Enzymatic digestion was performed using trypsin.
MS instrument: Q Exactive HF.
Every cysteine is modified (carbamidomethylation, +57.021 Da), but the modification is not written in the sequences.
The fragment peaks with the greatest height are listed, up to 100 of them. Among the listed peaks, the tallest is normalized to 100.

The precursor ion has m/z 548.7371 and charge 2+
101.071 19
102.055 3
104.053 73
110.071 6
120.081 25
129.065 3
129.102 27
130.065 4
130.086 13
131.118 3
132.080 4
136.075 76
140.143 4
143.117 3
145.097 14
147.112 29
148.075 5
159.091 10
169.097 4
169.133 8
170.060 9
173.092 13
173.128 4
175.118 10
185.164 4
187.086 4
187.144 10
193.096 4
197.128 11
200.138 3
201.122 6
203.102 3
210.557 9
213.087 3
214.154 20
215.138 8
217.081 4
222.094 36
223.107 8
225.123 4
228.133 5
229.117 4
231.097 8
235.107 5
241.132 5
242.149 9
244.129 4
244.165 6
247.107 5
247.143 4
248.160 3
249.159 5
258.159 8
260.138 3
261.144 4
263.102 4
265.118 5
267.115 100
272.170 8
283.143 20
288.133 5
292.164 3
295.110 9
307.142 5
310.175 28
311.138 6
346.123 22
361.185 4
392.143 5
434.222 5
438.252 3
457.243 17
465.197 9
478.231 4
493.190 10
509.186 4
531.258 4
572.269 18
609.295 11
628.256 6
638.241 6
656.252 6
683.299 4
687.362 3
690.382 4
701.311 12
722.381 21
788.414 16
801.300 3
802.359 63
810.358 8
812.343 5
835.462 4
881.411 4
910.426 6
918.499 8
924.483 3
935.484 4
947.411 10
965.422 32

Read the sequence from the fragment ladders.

Precursor m/z = 548.7371, charge = 2+, neutral mass = 1095.460 Da.

The y ions, taken from the C-terminus, build up from water plus a proton (19.018):
y1 147.112: +128.094 = K
y2 310.175: +163.063 = Y
y3 457.243: +147.068 = F
y4 572.269: +115.026 = D
y5 701.311: +129.042 = E
y6 802.359: +101.048 = T
y7 965.422: +163.063 = Y
From the final y ion to the whole peptide (MH+): 131.04 = M

Assigned peptide MYTEDFYK, theoretical mass 1095.458 Da.

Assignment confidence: 0.99
Peaks accounted for:
147.112 → y1 +K
310.175 → y2 +Y
457.243 → y3 +F
572.269 → y4 +D
701.311 → y5 +E
802.359 → y6 +T
965.422 → y7 +Y
295.110 → b2 +MY
129.102 → y1-H2O
130.086 → y1-NH3
292.164 → y2-H2O
683.299 → y5-H2O
947.411 → y7-H2O
267.115 → a2
203.102 → int. TE-CO
213.087 → int. TE-H2O
231.097 → int. TE
235.107 → int. DF-CO
247.107 → int. YT-H2O
263.102 → int. DF
265.118 → int. YT
283.143 → int. FY-CO
311.138 → int. FY
346.123 → int. TED
392.143 → int. EDF
493.190 → int. TEDF
509.186 → int. YTED
102.055 → imm. E
104.053 → imm. M
120.081 → imm. F
136.075 → imm. Y